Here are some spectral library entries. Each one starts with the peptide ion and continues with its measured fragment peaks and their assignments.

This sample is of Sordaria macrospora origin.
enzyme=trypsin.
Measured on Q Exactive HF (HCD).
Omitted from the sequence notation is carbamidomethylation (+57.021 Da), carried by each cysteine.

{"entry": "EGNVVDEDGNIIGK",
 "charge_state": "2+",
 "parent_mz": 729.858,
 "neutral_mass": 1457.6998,
 "data": [[283.104, 100, "b3-H2O"], [301.115, 96, "b3"], [960.463, 73, "y9"], [1059.529, 66, "y10"], [354.178, 56], [372.187, 45, "a4"], [204.135, 41, "y2"], [400.182, 39, "b4"], [317.218, 38, "y3"], [169.061, 35, "b2-H2O"], [382.171, 29, "b4-H2O"], [186.124, 29, "y2-H2O"], [644.252, 28], [337.151, 25], [187.072, 18, "b2"], [601.366, 18, "y6"], [845.431, 18, "y8"], [436.220, 17], [531.168, 17], [305.088, 16], [1347.821, 16], [169.098, 15], [129.103, 15, "y1-H2O"], [214.119, 10, "internal NV"], [172.072, 10, "internal GN"], [355.164, 10], [743.316, 9, "b7"], [716.389, 8, "y7"], [630.239, 7], [430.302, 7, "y4"], [454.230, 7], [715.326, 6, "a7"], [271.142, 6, "internal GNV"], [726.294, 6, "b7-NH3"], [190.796, 5], [147.113, 5, "y1"], [120.030, 5], [184.850, 5], [153.657, 5], [383.167, 5], [466.615, 5], [149.383, 5], [228.906, 5], [141.963, 4], [698.292, 4]]}
Confidence: very high, 99%

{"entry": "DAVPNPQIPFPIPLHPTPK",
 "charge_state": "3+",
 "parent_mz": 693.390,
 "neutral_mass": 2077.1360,
 "data": [[789.463, 100, "y7"], [226.119, 89, "internal PQ"], [1243.723, 86, "y11"], [550.299, 52, "internal PNPQI"], [339.202, 51, "internal PQI"], [187.072, 48, "b2"], [212.103, 48, "internal PN"], [999.600, 45, "y9"], [437.216, 39, "internal PNPQ"], [183.149, 36, "internal IP-CO"], [159.077, 36, "a2"], [794.420, 30], [420.189, 26], [442.267, 23, "y4"], [217.133, 20, "internal PF-CO"], [244.167, 20, "y2"], [424.255, 16, "y4-H2O"], [348.204, 15, "internal PLH"], [211.144, 14, "internal IP"], [245.130, 14, "internal PF"], [579.326, 13, "y5"], [311.208, 11], [522.302, 10], [802.458, 10], [533.270, 10], [184.109, 10, "internal PN-CO"], [558.339, 9, "internal PIPLH"], [167.082, 9], [546.306, 9, "internal PLHPT"], [286.142, 9, "b3"], [1146.666, 8, "y10"], [1338.263, 7], [1356.797, 5, "y12"], [309.157, 4, "internal PNP"], [774.469, 4], [235.119, 4, "internal HP"], [647.347, 4], [198.124, 4, "internal PQ-CO"], [222.376, 4], [323.138, 4], [241.119, 4], [771.454, 4, "y7-H2O"], [355.198, 4], [326.184, 4], [902.536, 3, "y8"], [395.236, 3, "y7++"], [226.157, 3, "y2-H2O"], [342.182, 3, "internal PFP"], [561.315, 3, "y5-H2O"], [1357.833, 3], [214.157, 3], [270.145, 3], [409.221, 3], [766.412, 3], [772.443, 3, "y7-NH3"], [583.326, 3, "internal PQIPF"], [340.162, 3, "internal NPQ"], [298.140, 3], [345.216, 3, "y3"], [789.296, 3], [835.420, 3], [305.113, 3], [1225.694, 3, "y11-H2O"], [195.077, 3]]}
Confidence: very high, 99%

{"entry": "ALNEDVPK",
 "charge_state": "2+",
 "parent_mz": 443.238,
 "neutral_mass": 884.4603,
 "data": [[157.134, 100, "a2"], [244.166, 83, "y2"], [86.097, 82, "immonium L/I"], [359.121, 31, "internal NED"], [185.129, 21, "b2"], [701.349, 18, "y6"], [244.093, 16, "internal NE"], [72.082, 13, "immonium V"], [226.155, 11, "y2-H2O"], [147.114, 11, "y1"], [84.082, 9, "immonium K-NH3"], [87.056, 9, "immonium N"], [557.339, 8], [129.103, 8, "y1-H2O"], [343.232, 7, "y3"], [70.066, 6, "immonium P"], [222.584, 4], [684.318, 4, "y6-NH3"], [458.259, 3, "y4"], [587.303, 3, "y5"], [342.091, 3], [130.087, 3, "y1-NH3"], [458.188, 2, "internal NEDV"], [197.790, 2], [305.082, 2], [286.520, 2], [156.580, 2], [479.993, 2], [87.811, 2], [569.288, 2, "y5-H2O"], [62.331, 2], [220.700, 2], [513.758, 2]]}
Confidence: very high, 99%

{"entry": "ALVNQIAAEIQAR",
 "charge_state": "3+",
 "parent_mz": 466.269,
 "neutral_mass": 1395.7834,
 "data": [[157.134, 100, "a2"], [687.378, 93, "y6"], [758.419, 91, "y7"], [487.300, 90, "y4"], [616.340, 61, "y5"], [374.216, 53, "y3"], [185.129, 49, "b2"], [175.119, 45, "y1"], [136.076, 42], [526.298, 42, "b5"], [342.176, 32, "internal VNQ"], [243.109, 32, "internal NQ"], [173.129, 32], [249.159, 26], [356.196, 16], [284.196, 15, "b3"], [197.128, 15], [132.077, 14], [246.158, 14, "y2"], [357.188, 13, "y3-NH3"], [305.096, 13], [102.056, 13, "immonium E"], [654.457, 13], [1332.596, 11], [509.278, 11, "b5-NH3"], [242.150, 10, "internal QI"], [101.071, 10, "immonium Q"], [173.092, 10, "internal AE-CO"], [1332.900, 10], [226.083, 9], [115.087, 9], [201.087, 9, "internal AE"], [398.238, 9, "b4"], [282.176, 8], [101.465, 8], [103.631, 8], [991.389, 8], [244.054, 7], [314.144, 7], [185.165, 7], [120.081, 7], [227.074, 7], [129.104, 7], [319.170, 7]]}
Confidence: very high, 99%

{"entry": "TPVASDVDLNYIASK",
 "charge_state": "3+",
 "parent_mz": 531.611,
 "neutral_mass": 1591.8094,
 "data": [[571.276, 100, "b6"], [305.183, 93, "y3"], [136.076, 83, "immonium Y"], [234.145, 78, "y2"], [695.380, 72, "y6"], [581.333, 64, "y5"], [785.367, 62, "b8"], [298.177, 62, "b3"], [129.102, 62, "y1-H2O"], [418.268, 59, "y4"], [147.113, 50, "y1"], [369.213, 46, "b4"], [250.119, 44, "internal NY-CO"], [171.113, 43, "a2"], [199.108, 34, "b2"], [197.129, 32, "internal PV"], [391.199, 32, "internal LNY"], [278.114, 32, "internal NY"], [216.135, 30, "y2-H2O"], [130.087, 30, "y1-NH3"], [305.105, 30], [268.166, 29, "internal PVA"], [201.124, 29, "y4-NH3++"], [169.134, 29, "internal PV-CO"], [249.160, 28], [678.344, 26, "y6-NH3"], [1340.239, 21], [120.081, 16], [343.162, 15, "internal DLN"], [228.135, 14, "internal LN"], [670.340, 14, "b7"], [346.179, 13], [808.459, 13, "y7"], [229.120, 11, "internal DL"], [582.329, 11], [553.268, 10, "b6-H2O"], [374.171, 10], [470.219, 10], [351.204, 9, "b4-H2O"], [180.102, 8], [554.261, 8], [269.651, 7], [471.238, 7], [298.145, 7], [180.788, 7], [241.870, 6]]}
Confidence: very high, 98%